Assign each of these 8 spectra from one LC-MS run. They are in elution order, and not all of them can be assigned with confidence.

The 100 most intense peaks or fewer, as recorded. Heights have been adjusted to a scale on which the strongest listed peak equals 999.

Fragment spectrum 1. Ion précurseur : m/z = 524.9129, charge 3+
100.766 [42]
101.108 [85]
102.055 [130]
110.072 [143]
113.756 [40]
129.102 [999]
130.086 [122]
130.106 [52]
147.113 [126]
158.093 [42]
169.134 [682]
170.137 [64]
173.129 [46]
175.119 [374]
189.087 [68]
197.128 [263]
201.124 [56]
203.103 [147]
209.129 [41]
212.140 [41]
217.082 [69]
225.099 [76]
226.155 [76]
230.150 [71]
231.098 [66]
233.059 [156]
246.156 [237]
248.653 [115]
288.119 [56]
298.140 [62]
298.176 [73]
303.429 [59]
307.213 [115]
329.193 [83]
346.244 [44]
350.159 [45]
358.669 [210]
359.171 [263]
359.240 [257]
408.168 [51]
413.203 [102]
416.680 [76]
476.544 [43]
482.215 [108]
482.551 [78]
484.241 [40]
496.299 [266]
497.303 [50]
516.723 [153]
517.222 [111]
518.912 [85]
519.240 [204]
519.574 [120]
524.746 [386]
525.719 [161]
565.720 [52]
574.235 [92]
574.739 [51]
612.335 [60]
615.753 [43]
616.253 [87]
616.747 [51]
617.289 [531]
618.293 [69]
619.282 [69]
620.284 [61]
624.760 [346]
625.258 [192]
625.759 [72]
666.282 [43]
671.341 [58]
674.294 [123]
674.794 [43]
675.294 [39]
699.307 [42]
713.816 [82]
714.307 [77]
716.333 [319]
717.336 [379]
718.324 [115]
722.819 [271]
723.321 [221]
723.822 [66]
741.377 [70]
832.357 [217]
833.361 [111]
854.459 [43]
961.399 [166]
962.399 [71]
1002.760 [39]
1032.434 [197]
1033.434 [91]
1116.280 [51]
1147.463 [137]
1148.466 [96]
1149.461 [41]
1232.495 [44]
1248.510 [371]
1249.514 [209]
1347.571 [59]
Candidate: KPVTDAENC[+119.0041]HLAR
How sure: good
Next best: none in contention
Peak annotations: 101.108 a1, 102.055 E immonium, 110.072 H immonium, 158.093 y1-NH3, 169.134 internal PV-CO, 170.137 internal PV-CO iso1, 173.129 internal VT-CO, 175.119 y1, 189.087 internal TD-CO, 197.128 internal PV, 201.124 internal VT, 209.129 b2-NH3, 217.082 internal TD, 226.155 b2, 246.156 y2, 248.653 y4 2+, 288.119 internal TDA, 298.176 internal PVT, 307.213 b3-H2O, 359.240 y3, 408.168 y6-NH3 2+, 413.203 internal PVTD, 416.680 y6 2+, 482.215 y12 3+, 482.551 y12 3+ iso1, 484.241 internal PVTDA, 496.299 y4, 497.303 y4 iso1, 516.723 y8 2+, 517.222 y8 2+ iso1, 518.912 precursor-H2O 3+, 519.240 precursor-NH3 3+, 519.574 precursor-NH3 3+ iso1, 565.720 y9-NH3 2+, 574.235 y9 2+, 574.739 y9 2+ iso1, 612.335 b6, 615.753 y10-H2O 2+, 624.760 y10 2+, 625.258 y10 2+ iso1, 625.759 y10 2+ iso2, 674.294 y11 2+, 674.794 y11 2+ iso1, 675.294 y11 2+ iso2, 713.816 y12-H2O 2+, 714.307 y12-NH3 2+, 722.819 y12 2+, 723.321 y12 2+ iso1, 723.822 y12 2+ iso2, 741.377 b7, 832.357 y6, 833.361 y6 iso1, 961.399 y7, 962.399 y7 iso1, 1032.434 y8, 1033.434 y8 iso1, 1147.463 y9, 1148.466 y9 iso1, 1149.461 y9 iso2, 1248.510 y10, 1249.514 y10 iso1, 1347.571 y11

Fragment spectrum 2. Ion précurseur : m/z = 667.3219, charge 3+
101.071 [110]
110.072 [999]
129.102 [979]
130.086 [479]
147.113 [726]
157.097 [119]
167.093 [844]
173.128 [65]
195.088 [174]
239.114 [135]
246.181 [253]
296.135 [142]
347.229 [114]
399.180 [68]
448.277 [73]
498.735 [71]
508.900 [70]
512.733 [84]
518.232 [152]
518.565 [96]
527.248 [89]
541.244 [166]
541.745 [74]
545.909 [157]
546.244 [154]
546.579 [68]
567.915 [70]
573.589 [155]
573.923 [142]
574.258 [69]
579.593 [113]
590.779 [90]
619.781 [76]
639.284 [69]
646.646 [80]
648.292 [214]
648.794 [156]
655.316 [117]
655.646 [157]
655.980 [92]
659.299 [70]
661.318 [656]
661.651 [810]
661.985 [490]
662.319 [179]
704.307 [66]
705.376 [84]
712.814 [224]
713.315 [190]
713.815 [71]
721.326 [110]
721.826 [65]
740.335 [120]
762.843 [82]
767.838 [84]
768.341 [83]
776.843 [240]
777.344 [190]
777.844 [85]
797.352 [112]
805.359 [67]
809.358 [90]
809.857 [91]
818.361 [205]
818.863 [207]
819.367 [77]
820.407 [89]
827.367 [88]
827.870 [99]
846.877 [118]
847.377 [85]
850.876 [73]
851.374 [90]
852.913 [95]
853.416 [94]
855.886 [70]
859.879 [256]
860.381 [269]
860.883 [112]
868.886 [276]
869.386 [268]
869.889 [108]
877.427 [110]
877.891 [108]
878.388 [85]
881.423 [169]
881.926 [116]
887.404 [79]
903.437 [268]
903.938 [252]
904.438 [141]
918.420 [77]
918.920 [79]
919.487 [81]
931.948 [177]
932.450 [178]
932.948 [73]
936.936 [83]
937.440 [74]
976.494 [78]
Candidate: HTTERDFH[+57.0215]VDEQTTVK
How sure: tentative
Next best: H[+57.0215]TTERDFHVDEQTTVK (speculative)
Peak annotations (first sequence): 101.071 Q immonium, 110.072 H immonium, 129.102 y1-H2O, 130.086 y1-NH3, 147.113 y1, 239.114 b2, 246.181 y2, 347.229 y3, 448.277 y4, 541.244 b8 2+, 541.745 b8 2+ iso1, 590.779 b9 2+, 639.284 b10-H2O 2+, 648.292 b10 2+, 648.794 b10 2+ iso1, 661.318 precursor-H2O 3+, 661.651 precursor-H2O 3+ iso1, 661.985 precursor-H2O 3+ iso2, 662.319 precursor-H2O 3+ iso3, 704.307 b11-NH3 2+, 705.376 y6, 712.814 b11 2+, 713.315 b11 2+ iso1, 713.815 b11 2+ iso2, 740.335 b6, 767.838 b12-H2O 2+, 768.341 b12-H2O 2+ iso1, 776.843 b12 2+, 777.344 b12 2+ iso1, 777.844 b12 2+ iso2, 818.361 b13-H2O 2+, 818.863 b13-H2O 2+ iso1, 819.367 b13-H2O 2+ iso2, 820.407 y7, 827.367 b13 2+, 827.870 b13 2+ iso1, 868.886 b14-H2O 2+, 869.386 b14-H2O 2+ iso1, 869.889 b14-H2O 2+ iso2, 877.891 b14 2+, 878.388 b14 2+ iso1, 881.423 y14 2+, 881.926 y14 2+ iso1, 887.404 b7, 918.420 b15-H2O 2+, 918.920 b15-H2O 2+ iso1, 931.948 y15 2+, 932.450 y15 2+ iso1, 932.948 y15 2+ iso2

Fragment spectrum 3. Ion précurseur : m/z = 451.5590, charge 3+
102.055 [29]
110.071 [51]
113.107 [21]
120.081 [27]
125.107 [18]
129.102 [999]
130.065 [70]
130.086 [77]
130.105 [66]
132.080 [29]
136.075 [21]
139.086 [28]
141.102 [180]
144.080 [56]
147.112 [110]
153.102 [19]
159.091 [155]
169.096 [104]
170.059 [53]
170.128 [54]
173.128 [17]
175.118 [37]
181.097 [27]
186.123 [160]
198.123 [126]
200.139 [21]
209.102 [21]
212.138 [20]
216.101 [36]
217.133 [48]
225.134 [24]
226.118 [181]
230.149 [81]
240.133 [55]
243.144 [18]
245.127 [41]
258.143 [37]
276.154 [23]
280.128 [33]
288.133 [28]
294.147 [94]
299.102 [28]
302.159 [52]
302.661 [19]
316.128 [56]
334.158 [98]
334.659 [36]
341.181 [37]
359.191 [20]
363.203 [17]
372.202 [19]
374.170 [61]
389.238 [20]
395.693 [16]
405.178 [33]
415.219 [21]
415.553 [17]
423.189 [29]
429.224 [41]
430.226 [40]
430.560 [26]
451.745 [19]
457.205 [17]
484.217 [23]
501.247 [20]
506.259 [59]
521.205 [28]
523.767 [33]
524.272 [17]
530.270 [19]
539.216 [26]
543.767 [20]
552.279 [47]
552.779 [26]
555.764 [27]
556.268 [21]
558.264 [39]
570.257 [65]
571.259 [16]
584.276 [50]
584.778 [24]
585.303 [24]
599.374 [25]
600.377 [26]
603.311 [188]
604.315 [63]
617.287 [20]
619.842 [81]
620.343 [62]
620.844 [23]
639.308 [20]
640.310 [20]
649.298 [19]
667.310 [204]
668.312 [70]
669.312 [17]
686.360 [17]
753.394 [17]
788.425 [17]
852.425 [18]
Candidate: GKWEK[+57.0215]PFEM[+15.9949]K
How sure: fair
Next best: none in contention
Peak annotations: 102.055 E immonium, 120.081 F immonium, 129.102 y1-H2O, 130.086 y1-NH3, 130.105 y1-H2O iso1, 147.112 y1, 159.091 W immonium, 169.096 b2-NH3, 186.123 b2, 230.149 y2-CH4SO, 294.147 y2, 302.159 y5-CH4SO 2+, 302.661 y5-CH4SO 2+ iso1, 334.158 y5 2+, 334.659 y5 2+ iso1, 359.191 y3-CH4SO, 372.202 b3, 374.170 internal PFE, 405.178 y3-H2O, 423.189 y3, 430.226 precursor-CH4SO 3+, 430.560 precursor-CH4SO 3+ iso1, 484.217 b4-NH3, 501.247 b4, 506.259 y4-CH4SO, 521.205 internal PFEM[+15.9949], 530.270 b8 2+, 552.279 y8-CH4SO 2+, 552.779 y8-CH4SO 2+ iso1, 570.257 y4, 571.259 y4 iso1, 584.276 y8 2+, 584.778 y8 2+ iso1, 603.311 y5-CH4SO, 604.315 y5-CH4SO iso1, 649.298 y5-H2O, 667.310 y5, 668.312 y5 iso1, 669.312 y5 iso2, 686.360 b5, 788.425 y6-CH4SO, 852.425 y6

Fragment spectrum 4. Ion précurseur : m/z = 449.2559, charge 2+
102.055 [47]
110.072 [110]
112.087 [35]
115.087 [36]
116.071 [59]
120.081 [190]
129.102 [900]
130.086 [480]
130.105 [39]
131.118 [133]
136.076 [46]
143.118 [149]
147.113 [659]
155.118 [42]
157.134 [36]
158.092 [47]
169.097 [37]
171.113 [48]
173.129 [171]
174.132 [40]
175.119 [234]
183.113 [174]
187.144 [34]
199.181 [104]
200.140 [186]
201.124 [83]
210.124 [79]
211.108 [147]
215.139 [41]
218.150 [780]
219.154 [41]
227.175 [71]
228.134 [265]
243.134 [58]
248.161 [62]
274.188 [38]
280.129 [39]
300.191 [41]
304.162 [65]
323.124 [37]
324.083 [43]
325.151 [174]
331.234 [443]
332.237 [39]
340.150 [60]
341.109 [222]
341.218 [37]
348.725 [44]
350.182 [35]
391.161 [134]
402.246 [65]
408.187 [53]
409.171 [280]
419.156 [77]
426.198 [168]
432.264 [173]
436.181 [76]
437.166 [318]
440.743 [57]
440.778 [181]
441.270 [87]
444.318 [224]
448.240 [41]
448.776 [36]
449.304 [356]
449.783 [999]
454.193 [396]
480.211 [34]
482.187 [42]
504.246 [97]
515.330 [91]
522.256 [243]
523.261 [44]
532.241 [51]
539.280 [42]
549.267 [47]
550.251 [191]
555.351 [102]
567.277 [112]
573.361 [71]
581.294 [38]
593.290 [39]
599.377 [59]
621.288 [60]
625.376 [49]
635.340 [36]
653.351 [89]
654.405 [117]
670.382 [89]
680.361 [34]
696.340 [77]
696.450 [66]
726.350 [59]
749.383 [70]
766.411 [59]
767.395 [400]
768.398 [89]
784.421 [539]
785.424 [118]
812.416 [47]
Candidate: LNN[-17.0265]ELLAK
How sure: fair
Next best: none in contention
Peak annotations: 102.055 E immonium, 129.102 y1-H2O, 130.086 y1-NH3, 130.105 y1-H2O iso1, 147.113 y1, 199.181 internal LL-CO, 200.140 a2, 201.124 y2-NH3, 210.124 b2-H2O, 211.108 b2-NH3, 215.139 internal EL-CO, 218.150 y2, 219.154 y2 iso1, 227.175 internal LL, 228.134 b2, 243.134 internal EL, 325.151 b3, 331.234 y3, 332.237 y3 iso1, 340.150 internal N[-17.0265]EL, 341.109 internal NN[-17.0265]E, 426.198 a4, 436.181 b4-H2O, 437.166 b4-NH3, 440.743 precursor-NH3 2+, 444.318 y4, 454.193 b4, 539.280 a5, 549.267 b5-H2O, 550.251 b5-NH3, 555.351 y5-H2O, 567.277 b5, 573.361 y5, 653.351 y6-NH3, 670.382 y6, 680.361 b6, 766.411 y7-H2O, 767.395 y7-NH3, 768.398 y7-NH3 iso1, 784.421 y7, 785.424 y7 iso1

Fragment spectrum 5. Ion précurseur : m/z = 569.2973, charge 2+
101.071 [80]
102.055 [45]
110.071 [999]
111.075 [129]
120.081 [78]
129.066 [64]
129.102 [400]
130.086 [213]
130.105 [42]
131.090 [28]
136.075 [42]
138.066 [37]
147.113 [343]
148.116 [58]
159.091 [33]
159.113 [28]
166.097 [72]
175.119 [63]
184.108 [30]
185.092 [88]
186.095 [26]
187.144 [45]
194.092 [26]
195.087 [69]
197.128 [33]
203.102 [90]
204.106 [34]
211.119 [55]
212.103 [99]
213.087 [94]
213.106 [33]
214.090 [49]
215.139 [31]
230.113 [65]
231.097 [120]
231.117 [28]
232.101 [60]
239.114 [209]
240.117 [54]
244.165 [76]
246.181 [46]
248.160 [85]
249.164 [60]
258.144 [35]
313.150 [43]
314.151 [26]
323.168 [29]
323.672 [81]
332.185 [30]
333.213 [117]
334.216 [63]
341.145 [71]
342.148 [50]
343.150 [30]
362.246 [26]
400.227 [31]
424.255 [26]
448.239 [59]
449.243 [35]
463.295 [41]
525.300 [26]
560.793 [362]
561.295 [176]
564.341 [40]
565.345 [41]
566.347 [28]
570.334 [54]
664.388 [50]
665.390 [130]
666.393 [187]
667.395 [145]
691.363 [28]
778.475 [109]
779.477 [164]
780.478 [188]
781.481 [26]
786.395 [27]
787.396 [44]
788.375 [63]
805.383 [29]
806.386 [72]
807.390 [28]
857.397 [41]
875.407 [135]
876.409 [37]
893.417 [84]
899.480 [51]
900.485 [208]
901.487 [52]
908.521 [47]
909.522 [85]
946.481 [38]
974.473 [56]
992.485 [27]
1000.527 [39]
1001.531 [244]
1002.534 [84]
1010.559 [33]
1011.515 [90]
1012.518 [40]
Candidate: HTLN[-17.0265]QIDSVK
How sure: tentative
Next best: HTLNQ[-17.0265]IDSVK (speculative)
Peak annotations (first sequence): 101.071 Q immonium, 110.071 H immonium, 111.075 H immonium iso1, 129.102 y1-H2O, 130.086 y1-NH3, 130.105 y1-H2O iso1, 131.090 y1-NH3 iso1, 147.113 y1, 148.116 y1 iso1, 211.119 a2, 239.114 b2, 240.117 b2 iso1, 246.181 y2, 333.213 y3, 448.239 y4, 449.243 y4 iso1, 786.395 y7, 805.383 b7, 899.480 y8, 1000.527 y9

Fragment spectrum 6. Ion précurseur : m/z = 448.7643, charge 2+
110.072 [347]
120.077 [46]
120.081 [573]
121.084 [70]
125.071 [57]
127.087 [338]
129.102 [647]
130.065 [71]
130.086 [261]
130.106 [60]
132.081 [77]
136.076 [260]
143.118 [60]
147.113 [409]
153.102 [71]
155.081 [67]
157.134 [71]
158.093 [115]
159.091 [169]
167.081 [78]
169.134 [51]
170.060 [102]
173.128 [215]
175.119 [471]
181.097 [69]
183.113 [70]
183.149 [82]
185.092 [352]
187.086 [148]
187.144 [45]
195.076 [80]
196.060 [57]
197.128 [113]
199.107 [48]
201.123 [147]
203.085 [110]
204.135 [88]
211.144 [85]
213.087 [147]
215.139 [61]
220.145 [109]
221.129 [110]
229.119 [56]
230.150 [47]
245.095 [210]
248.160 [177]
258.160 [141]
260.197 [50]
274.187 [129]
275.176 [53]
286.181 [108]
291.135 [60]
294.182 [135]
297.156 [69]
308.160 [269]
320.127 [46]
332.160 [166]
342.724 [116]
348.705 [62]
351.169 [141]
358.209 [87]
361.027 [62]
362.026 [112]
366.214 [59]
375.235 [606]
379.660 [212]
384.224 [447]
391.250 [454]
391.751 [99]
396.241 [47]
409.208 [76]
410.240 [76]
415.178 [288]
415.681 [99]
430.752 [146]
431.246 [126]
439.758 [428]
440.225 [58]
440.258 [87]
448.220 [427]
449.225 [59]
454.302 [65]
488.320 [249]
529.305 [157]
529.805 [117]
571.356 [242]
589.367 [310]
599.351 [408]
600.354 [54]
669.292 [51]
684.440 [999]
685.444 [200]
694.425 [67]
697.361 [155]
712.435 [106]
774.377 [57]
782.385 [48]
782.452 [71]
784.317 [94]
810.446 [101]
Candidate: DPLT[-18.0106]ITVR
How sure: good
Next best: none in contention
Peak annotations: 158.093 y1-NH3, 175.119 y1, 185.092 a2, 195.076 b2-H2O, 213.087 b2, 274.187 y2, 286.181 y5 2+, 294.182 internal PLT[-18.0106], 308.160 b3-H2O, 342.724 y6 2+, 358.209 y3-NH3, 375.235 y3, 391.250 y7 2+, 391.751 y7 2+ iso1, 409.208 b4, 439.758 precursor-H2O 2+, 440.258 precursor-H2O 2+ iso1, 488.320 y4, 571.356 y5, 684.440 y6, 685.444 y6 iso1

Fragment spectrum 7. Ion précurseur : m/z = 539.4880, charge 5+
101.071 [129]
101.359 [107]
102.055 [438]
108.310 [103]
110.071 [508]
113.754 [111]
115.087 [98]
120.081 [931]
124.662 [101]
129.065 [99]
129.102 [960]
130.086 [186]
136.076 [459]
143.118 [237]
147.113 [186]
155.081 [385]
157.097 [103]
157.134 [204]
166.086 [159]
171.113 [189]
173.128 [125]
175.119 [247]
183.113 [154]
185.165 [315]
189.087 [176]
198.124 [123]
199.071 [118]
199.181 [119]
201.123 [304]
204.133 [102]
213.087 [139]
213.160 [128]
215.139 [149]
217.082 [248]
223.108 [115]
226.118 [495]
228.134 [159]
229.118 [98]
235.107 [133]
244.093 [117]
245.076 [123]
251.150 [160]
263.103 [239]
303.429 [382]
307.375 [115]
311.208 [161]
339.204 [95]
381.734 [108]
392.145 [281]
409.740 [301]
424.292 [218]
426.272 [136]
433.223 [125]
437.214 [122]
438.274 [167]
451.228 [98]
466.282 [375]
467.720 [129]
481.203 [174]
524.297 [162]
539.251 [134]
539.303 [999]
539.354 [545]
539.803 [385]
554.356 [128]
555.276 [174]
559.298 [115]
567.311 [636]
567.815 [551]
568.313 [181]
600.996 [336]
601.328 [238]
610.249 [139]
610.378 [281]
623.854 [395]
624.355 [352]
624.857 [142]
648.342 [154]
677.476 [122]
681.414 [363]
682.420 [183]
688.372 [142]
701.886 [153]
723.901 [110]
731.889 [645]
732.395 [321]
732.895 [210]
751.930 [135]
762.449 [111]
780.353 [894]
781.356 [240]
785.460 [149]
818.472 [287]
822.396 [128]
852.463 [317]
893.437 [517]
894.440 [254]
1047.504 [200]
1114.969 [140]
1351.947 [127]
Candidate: AVEHLDDLPGALSELSDLHAHK[+57.0215]LR
How sure: tentative
Next best: AVEHLDDLPGALSELSDLHAH[+57.0215]KLR (speculative)
Peak annotations (first sequence): 102.055 E immonium, 110.071 H immonium, 143.118 a2, 171.113 b2, 175.119 y1, 204.133 y4 3+, 226.118 internal PGA, 339.204 internal LPGA, 409.740 y6 2+, 437.214 b4, 466.282 y7 2+, 481.203 internal HLDD, 555.276 internal PGALSE, 567.311 y9 2+, 567.815 y9 2+ iso1, 568.313 y9 2+ iso2, 600.996 y16 3+, 601.328 y16 3+ iso1, 610.378 y4, 623.854 y10 2+, 624.355 y10 2+ iso1, 624.857 y10 2+ iso2, 681.414 y5, 682.420 y5 iso1, 688.372 y11 2+, 731.889 y12 2+, 732.395 y12 2+ iso1, 732.895 y12 2+ iso2, 780.353 b7, 781.356 b7 iso1, 818.472 y6, 852.463 y15 2+, 893.437 b8, 894.440 b8 iso1, 1047.504 b10

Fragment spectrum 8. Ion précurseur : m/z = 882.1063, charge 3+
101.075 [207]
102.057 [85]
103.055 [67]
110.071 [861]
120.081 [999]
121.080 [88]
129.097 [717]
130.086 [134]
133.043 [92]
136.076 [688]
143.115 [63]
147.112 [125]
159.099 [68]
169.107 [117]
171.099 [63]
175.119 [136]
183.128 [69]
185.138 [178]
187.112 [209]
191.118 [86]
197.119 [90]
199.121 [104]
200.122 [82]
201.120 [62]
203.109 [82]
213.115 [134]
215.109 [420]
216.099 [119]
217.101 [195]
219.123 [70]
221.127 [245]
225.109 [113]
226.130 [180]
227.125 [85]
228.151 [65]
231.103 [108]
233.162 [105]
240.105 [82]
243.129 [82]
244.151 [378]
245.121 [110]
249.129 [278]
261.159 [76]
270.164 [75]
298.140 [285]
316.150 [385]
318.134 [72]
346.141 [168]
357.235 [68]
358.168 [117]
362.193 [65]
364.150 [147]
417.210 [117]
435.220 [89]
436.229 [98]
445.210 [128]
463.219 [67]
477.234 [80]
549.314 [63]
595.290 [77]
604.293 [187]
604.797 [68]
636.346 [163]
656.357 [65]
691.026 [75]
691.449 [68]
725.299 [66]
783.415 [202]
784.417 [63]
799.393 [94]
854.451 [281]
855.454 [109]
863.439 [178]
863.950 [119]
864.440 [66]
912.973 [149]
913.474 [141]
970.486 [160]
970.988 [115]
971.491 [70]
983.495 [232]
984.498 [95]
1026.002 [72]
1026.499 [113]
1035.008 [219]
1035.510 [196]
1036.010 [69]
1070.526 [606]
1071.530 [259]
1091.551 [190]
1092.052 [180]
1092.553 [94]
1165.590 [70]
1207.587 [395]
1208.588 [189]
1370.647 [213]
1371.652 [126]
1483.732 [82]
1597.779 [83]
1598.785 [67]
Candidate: VDTFLEDVKNLYHSEAFSINFR
How sure: firm
Next best: none in contention
Peak annotations: 102.057 E immonium, 110.071 H immonium, 120.081 F immonium, 136.076 Y immonium, 175.119 y1, 261.159 internal FL, 298.140 b3-H2O, 316.150 b3, 346.141 internal DTF-H2O, 364.150 internal DTF, 436.229 y3, 445.210 b4-H2O, 463.219 b4, 477.234 internal DTFL, 549.314 y4, 595.290 y10-H2O 2+, 604.293 y10 2+, 604.797 y10 2+ iso1, 636.346 y5, 783.415 y6, 784.417 y6 iso1, 799.393 y13 2+, 854.451 y7, 855.454 y7 iso1, 863.439 y14 2+, 912.973 y15 2+, 913.474 y15 2+ iso1, 970.486 y16 2+, 970.988 y16 2+ iso1, 971.491 y16 2+ iso2, 983.495 y8, 984.498 y8 iso1, 1026.002 y17-H2O 2+, 1026.499 y17-NH3 2+, 1035.008 y17 2+, 1035.510 y17 2+ iso1, 1036.010 y17 2+ iso2, 1070.526 y9, 1071.530 y9 iso1, 1091.551 y18 2+, 1092.052 y18 2+ iso1, 1092.553 y18 2+ iso2, 1207.587 y10, 1208.588 y10 iso1, 1370.647 y11, 1371.652 y11 iso1, 1483.732 y12, 1597.779 y13, 1598.785 y13 iso1

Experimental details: The study covers Homo sapiens and Mycobacterium tuberculosis H37Rv. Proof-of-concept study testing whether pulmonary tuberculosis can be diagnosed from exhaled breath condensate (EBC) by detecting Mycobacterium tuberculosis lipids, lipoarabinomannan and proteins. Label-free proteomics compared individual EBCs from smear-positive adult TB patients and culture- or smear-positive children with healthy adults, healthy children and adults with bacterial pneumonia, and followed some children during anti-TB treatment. Recorded for this sample: material: exhaled breath condensate; extract: total protein, trypsin digest. Digestion enzyme: trypsin. Mass spectrometer used: Q Exactive HF-X.